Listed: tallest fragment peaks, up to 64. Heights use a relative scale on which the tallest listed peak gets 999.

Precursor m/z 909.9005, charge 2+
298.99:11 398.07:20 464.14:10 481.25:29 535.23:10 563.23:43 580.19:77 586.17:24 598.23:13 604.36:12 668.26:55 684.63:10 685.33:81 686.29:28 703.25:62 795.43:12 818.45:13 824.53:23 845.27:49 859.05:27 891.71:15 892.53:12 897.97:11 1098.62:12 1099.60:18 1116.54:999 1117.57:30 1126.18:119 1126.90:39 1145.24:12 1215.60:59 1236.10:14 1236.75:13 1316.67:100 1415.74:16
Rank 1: not identified
Precursor neutral mass: 1817.786 Da

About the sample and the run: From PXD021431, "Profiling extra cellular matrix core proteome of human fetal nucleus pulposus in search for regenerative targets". Organism: Homo sapiens. Sample details: material: nucleus pulposus tissue; extract: total protein (RIPA and 2% SDS), SDS-PAGE pre-fractionated. Proteolysis: trypsin. Mass spectrometer: LTQ Orbitrap Velos. Fragmentation method: CID. The fragment scans are low resolution (about ±0.5 m/z).